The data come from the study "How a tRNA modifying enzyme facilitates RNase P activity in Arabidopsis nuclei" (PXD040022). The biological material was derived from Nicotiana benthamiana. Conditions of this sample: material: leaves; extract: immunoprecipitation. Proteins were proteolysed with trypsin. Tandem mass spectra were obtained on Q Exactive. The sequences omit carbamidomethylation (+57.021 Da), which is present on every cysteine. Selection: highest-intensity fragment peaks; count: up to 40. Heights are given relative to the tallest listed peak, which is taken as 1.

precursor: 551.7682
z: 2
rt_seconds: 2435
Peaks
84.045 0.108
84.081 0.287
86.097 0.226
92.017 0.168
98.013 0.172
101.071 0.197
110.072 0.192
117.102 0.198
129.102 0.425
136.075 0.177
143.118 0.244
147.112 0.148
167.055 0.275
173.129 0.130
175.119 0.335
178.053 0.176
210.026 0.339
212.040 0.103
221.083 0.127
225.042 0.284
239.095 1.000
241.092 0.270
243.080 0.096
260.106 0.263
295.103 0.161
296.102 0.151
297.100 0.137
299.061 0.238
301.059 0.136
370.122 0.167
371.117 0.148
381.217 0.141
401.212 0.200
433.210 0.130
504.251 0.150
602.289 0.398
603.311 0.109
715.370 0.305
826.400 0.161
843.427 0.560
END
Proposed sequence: VCQISNPER (confidence 99%)
Modifications: only the fixed ones | Elemental formula: C44H75N15O16S | Precursor error: -1.7 ppm | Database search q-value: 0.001 | Neutral mass: 1101.522 Da | Order not fixed by the main ion series: V1-C2, S5-N6, P7-E8
Peak annotations:
- 84.05: imm E-H2O
- 86.10: imm L/I
- 101.07: imm Q
- 175.12: y1
- 260.11: b2
- 401.21: y3
- 602.29: y5
- 715.37: y6
- 826.40: y7-NH3
- 843.43: y7